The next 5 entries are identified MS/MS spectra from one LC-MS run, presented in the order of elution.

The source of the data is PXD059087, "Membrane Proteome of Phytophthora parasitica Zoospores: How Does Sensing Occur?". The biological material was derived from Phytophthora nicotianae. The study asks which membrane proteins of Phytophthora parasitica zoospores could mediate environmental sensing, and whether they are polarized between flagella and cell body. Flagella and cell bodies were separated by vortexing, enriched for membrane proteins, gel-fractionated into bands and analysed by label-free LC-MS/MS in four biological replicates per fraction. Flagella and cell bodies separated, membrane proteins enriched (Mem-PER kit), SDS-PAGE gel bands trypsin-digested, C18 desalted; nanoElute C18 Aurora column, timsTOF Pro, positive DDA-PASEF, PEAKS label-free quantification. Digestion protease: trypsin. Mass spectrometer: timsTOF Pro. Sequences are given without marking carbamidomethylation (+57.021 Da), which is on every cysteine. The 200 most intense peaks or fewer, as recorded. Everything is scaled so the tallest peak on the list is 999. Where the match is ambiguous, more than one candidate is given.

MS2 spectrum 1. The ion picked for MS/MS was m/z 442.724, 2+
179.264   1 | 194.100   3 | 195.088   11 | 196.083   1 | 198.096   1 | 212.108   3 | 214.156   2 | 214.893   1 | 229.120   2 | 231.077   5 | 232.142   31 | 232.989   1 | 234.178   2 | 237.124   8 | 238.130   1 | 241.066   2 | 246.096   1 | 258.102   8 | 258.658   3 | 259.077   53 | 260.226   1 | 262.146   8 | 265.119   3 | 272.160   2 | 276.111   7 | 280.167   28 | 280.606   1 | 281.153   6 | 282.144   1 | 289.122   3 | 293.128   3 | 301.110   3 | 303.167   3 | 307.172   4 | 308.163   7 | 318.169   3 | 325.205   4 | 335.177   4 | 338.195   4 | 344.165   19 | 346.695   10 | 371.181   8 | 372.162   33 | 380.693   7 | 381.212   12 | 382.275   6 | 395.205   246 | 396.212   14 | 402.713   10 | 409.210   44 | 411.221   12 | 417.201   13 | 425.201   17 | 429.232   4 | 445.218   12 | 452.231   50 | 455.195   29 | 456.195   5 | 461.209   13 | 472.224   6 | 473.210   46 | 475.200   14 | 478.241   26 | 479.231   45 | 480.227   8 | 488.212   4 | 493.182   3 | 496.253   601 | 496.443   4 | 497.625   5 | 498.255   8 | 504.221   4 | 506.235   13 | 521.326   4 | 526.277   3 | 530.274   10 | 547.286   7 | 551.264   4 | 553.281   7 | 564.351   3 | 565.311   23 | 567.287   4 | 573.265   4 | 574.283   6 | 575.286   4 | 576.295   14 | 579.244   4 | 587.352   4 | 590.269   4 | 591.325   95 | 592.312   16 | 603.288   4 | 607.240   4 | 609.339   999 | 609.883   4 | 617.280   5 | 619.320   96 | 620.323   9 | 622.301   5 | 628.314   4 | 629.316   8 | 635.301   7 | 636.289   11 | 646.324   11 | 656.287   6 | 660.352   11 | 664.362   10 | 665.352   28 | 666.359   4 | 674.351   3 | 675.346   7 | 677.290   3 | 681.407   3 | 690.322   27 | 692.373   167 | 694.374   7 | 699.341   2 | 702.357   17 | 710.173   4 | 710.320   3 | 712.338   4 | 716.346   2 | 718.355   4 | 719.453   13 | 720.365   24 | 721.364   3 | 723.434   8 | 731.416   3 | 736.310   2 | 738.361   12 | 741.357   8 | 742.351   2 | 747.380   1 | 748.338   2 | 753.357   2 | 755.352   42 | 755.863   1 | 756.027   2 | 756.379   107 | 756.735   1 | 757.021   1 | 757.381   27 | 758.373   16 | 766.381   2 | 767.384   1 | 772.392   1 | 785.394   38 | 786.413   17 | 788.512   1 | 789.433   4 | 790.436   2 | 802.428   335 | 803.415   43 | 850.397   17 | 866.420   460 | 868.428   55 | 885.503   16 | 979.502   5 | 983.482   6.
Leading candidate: QM[+15.9949]LTYGR
Conf.: 99%
Alternatives: -
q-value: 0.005 | Order not fixed by the main ion series: none
Peak annotations:
232.142 → y2
237.124 → int. TY-CO
238.130 → int. TY-CO 13C
259.077 → b2-NH3
265.119 → int. TY
371.181 → b3-H2O
372.162 → b3-NH3
395.205 → y3
396.212 → y3 13C
472.224 → b4-H2O
473.210 → b4-NH3
478.241 → y4-H2O
479.231 → y4-NH3
496.253 → y4
591.325 → y5-H2O
592.312 → y5-NH3
609.339 → y5
646.324 → b6-CH4SO
692.373 → y6-CH4SO
710.320 → b6
738.361 → y6-H2O
756.379 → y6
757.381 → y6 13C

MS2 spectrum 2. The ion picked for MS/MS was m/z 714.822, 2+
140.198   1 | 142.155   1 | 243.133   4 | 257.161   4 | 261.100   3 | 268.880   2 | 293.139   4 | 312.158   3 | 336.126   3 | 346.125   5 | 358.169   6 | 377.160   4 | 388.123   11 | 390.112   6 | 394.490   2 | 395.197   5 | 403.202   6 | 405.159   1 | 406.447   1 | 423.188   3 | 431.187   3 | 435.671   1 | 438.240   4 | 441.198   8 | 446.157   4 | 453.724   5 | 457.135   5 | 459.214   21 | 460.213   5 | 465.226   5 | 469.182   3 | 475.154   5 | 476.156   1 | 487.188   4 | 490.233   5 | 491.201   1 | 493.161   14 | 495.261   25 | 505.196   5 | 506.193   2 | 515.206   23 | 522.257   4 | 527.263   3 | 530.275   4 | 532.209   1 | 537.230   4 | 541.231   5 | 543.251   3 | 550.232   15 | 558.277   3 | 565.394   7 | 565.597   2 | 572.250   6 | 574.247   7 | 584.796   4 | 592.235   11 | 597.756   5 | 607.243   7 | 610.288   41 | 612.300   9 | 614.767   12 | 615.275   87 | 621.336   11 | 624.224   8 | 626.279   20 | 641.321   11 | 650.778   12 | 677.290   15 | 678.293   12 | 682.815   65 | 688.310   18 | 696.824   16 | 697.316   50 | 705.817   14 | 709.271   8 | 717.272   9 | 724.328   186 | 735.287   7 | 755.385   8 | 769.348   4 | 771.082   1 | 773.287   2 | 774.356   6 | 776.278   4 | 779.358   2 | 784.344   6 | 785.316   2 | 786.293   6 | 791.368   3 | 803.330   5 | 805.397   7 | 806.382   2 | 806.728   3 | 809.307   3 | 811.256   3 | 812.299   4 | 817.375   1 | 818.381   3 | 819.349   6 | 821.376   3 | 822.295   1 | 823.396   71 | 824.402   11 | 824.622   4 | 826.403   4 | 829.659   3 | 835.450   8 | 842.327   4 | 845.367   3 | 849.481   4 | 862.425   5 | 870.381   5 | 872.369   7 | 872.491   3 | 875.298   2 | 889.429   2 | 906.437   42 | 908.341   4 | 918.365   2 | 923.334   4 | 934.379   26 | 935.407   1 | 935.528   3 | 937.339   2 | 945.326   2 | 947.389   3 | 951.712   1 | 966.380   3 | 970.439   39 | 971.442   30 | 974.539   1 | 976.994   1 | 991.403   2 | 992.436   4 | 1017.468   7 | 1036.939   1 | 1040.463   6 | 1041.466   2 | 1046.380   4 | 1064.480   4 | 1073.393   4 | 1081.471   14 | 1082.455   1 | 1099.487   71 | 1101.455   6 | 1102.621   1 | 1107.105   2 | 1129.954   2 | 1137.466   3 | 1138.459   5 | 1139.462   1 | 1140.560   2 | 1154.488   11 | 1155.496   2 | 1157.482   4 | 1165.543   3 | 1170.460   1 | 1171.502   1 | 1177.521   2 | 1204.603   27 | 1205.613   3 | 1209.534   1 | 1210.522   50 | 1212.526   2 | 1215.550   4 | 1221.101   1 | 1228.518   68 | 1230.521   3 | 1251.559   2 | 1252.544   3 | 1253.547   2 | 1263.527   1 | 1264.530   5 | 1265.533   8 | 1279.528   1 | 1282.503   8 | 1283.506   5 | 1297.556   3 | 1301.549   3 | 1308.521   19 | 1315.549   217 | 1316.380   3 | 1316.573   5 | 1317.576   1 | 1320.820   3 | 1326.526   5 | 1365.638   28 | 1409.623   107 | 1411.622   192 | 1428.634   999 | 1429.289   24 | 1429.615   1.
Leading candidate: LSEEM[+15.9949]VNDGYQK
Conf.: 99%
Alternatives: -
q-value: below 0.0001 | Order not fixed by the main ion series: Q11-K12
Peak annotations:
257.161 → y2-H2O
312.158 → b3-H2O
346.125 → int. SEE
403.202 → y7-H2O^2+
438.240 → y3
441.198 → b4-H2O
459.214 → b4
460.213 → b4 13C
493.161 → int. SEEM[+15.9949]
495.261 → y4
541.231 → y9-H2O^2+
550.232 → y9^2+
610.288 → y5
614.767 → y10^2+
641.321 → b6-CH4SO
705.817 → prec-H2O^2+
724.328 → y6
791.368 → a7
805.397 → y7-H2O
806.382 → y7-NH3
819.349 → b7
823.396 → y7
824.402 → y7 13C
906.437 → y8-CH4SO
934.379 → b8
970.439 → y8
971.442 → y8 13C
991.403 → b9
1081.471 → y9-H2O
1082.455 → y9-NH3
1099.487 → y9
1137.466 → b10-NH3
1154.488 → b10
1155.496 → b10 13C
1210.522 → y10-H2O
1228.518 → y10
1251.559 → y11-CH4SO
1264.530 → b11-H2O
1265.533 → b11-NH3
1297.556 → y11-H2O
1315.549 → y11
1428.634 → prec

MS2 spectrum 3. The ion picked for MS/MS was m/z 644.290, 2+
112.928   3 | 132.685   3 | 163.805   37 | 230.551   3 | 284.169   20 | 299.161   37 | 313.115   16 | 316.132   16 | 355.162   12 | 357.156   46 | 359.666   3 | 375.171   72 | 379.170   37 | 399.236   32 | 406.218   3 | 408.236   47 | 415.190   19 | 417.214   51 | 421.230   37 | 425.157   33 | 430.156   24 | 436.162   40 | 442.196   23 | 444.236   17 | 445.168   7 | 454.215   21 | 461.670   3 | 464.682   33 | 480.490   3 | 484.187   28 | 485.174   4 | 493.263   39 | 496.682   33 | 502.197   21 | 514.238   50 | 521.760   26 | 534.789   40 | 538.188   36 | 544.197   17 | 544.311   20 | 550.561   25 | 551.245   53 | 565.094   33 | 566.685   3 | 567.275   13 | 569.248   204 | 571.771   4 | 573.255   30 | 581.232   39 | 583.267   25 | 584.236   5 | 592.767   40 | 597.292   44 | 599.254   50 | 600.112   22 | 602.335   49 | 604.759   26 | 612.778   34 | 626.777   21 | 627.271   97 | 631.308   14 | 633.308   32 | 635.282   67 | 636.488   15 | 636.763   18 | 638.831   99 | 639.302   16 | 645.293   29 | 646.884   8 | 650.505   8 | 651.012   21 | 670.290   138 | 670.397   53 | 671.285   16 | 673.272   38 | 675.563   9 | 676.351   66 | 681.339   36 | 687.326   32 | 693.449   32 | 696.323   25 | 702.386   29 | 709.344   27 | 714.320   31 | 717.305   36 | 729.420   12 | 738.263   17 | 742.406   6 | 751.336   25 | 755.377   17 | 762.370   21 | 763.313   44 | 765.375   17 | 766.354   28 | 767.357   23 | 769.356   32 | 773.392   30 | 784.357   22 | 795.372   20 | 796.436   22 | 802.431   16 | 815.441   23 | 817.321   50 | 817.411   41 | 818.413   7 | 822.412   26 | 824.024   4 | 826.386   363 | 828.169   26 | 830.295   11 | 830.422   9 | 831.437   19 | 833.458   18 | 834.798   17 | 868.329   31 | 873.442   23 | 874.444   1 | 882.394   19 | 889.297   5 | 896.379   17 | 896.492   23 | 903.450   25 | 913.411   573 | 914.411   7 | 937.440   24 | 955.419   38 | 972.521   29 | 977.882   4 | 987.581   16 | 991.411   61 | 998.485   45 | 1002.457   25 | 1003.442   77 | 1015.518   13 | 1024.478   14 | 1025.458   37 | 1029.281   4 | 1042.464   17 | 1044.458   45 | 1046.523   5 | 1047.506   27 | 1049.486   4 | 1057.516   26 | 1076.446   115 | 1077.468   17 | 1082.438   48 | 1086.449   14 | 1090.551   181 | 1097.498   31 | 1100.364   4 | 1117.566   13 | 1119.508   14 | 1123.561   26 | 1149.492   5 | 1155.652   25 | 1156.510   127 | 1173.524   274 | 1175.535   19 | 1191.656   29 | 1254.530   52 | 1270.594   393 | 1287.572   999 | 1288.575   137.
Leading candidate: NPYSGVTDCFK
Conf.: 99%
Alternatives: -
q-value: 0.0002 | Protein match: Mitochondrial 2-oxoglutarate/malate carrier protein (AM587_10006190, W2P8J1) | Order not fixed by the main ion series: P2-Y3, C9-K11
Peak annotations:
357.156 → b3-H2O
375.171 → b3
445.168 → b4-NH3
454.215 → y3
502.197 → b5-NH3
569.248 → y4
635.282 → prec-H2O^2+
670.290 → y5
751.336 → y6-H2O
769.356 → y6
817.321 → b8-NH3
826.386 → y7
896.379 → y8-NH3
913.411 → y8
914.411 → y8 13C
1156.510 → y10-NH3
1173.524 → y10
1287.572 → prec
1288.575 → prec 13C

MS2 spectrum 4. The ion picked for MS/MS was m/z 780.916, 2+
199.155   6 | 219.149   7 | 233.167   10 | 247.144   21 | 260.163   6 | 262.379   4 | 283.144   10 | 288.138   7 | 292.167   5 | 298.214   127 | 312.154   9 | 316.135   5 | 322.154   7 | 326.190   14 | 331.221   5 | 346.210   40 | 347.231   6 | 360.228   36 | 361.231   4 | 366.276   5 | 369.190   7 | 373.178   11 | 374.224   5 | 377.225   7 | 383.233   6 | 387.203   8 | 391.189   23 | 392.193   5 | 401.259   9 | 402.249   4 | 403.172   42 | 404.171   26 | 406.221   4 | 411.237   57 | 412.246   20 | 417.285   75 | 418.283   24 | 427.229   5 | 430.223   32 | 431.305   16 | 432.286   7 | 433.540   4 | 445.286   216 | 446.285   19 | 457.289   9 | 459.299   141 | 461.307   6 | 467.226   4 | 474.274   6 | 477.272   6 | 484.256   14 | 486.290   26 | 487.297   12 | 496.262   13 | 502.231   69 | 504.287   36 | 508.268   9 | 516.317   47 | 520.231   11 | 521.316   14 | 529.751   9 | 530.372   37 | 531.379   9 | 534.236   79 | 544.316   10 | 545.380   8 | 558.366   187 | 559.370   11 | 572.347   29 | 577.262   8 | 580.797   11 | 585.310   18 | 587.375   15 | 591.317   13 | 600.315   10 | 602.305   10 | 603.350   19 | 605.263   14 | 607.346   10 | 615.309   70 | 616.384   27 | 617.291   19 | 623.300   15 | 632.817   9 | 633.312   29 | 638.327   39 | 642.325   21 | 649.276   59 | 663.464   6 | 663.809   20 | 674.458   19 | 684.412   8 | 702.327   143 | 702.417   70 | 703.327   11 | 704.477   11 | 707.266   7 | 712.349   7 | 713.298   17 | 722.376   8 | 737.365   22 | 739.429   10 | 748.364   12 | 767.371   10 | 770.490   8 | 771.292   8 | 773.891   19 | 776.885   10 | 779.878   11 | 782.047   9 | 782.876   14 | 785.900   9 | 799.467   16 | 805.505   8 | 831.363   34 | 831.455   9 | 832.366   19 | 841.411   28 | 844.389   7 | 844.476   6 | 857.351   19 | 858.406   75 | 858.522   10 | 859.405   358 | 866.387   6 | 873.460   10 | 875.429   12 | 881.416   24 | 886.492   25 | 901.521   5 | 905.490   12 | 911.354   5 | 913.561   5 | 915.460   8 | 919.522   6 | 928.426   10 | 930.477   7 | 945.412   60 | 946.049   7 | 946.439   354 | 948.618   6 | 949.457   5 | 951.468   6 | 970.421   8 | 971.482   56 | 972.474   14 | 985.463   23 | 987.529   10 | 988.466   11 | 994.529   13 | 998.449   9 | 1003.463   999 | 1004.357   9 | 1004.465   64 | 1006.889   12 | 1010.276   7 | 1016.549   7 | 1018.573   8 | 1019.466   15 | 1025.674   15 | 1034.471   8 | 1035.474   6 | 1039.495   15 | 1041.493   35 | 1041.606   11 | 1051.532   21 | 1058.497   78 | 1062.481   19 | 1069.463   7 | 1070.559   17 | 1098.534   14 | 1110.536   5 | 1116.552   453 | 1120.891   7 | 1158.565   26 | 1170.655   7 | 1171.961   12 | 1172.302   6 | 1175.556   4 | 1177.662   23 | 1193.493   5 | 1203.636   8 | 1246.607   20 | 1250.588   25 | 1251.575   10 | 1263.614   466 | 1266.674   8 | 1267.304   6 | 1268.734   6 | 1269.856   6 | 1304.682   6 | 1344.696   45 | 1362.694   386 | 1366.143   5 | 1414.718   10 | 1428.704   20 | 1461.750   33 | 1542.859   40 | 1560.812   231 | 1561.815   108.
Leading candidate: VVVFIGSPIEEDEK
Conf.: 99%
Alternatives: -
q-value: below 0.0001 | Order not fixed by the main ion series: D12-E13
Peak annotations:
219.149 → int. VF-CO
247.144 → int. VF
298.214 → b3
360.228 → int. VFI
361.231 → int. VFI 13C
373.178 → y3-H2O
391.189 → y3
392.193 → y3 13C
417.285 → a4
445.286 → b4
446.285 → b4 13C
459.299 → int. VVFI
502.231 → y9^2+
520.231 → y4
530.372 → a5
531.379 → a5 13C
558.366 → b5
559.370 → b5 13C
623.300 → y11-H2O^2+
649.276 → y5
684.412 → b7-H2O
702.417 → b7
713.298 → int. PIEEDE
722.376 → y13-H2O^2+
799.467 → b8
841.411 → y7-H2O
859.405 → y7
928.426 → y8-H2O
946.439 → y8
985.463 → y9-H2O
1003.463 → y9
1004.465 → y9 13C
1041.606 → b10
1098.534 → y10-H2O
1116.552 → y10
1170.655 → b11
1246.607 → y11-NH3
1263.614 → y11
1344.696 → y12-H2O
1362.694 → y12
1414.718 → b13
1461.750 → y13

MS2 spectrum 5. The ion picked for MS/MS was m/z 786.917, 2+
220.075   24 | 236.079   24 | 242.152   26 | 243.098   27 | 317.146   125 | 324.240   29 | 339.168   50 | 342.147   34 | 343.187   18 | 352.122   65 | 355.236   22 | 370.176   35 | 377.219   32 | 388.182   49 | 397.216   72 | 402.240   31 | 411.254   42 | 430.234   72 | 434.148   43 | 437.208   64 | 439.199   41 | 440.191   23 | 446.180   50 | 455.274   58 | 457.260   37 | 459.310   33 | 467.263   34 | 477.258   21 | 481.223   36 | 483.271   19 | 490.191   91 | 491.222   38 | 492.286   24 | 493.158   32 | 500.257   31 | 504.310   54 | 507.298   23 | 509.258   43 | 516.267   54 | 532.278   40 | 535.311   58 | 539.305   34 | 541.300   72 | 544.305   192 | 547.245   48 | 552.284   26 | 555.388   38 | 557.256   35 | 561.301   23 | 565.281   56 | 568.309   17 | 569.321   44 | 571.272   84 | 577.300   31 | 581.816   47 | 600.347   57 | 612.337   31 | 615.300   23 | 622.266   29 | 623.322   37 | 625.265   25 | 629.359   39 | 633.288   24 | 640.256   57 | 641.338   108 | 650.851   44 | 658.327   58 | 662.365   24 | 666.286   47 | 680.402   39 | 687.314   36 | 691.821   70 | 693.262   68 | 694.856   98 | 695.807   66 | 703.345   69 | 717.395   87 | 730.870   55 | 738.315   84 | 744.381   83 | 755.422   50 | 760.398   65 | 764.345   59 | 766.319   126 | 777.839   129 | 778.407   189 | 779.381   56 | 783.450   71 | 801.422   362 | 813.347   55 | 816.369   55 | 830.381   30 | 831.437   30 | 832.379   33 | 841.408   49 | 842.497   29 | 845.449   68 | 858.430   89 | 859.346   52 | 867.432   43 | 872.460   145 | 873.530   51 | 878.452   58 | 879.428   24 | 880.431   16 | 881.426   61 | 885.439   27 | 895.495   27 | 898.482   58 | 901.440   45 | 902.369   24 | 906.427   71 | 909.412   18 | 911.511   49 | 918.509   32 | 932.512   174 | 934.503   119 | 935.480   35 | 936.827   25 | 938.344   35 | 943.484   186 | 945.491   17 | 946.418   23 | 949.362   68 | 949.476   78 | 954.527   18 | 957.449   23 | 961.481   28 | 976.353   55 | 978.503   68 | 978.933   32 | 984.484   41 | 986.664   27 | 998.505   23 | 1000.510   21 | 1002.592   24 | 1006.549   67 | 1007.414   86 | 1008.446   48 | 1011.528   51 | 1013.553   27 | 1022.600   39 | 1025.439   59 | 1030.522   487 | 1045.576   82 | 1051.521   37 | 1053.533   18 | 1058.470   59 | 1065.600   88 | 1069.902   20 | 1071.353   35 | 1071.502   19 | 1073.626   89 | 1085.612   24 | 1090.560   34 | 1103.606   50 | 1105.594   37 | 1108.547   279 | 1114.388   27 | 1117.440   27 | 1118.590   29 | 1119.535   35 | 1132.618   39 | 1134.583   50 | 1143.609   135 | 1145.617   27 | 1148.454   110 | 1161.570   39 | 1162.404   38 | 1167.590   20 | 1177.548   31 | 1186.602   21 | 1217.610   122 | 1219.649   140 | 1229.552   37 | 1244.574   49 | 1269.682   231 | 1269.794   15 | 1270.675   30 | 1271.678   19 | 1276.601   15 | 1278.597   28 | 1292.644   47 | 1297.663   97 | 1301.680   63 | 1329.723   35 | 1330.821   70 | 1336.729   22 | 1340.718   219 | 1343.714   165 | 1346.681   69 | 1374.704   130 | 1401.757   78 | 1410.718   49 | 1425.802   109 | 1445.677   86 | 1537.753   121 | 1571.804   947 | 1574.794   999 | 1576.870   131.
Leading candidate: TQSLISAAPEWELK
Conf.: 99%
Alternatives: -
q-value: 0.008 | Order not fixed by the main ion series: T1-Q2, P9-E10, W11-K14
Peak annotations:
317.146 → b3
430.234 → b4
612.337 → b6-H2O
778.407 → prec-NH3^2+
801.422 → y6
872.460 → y7
943.484 → y8
998.505 → b10
1030.522 → y9
1143.609 → y10
1167.590 → b11-NH3
1343.714 → y12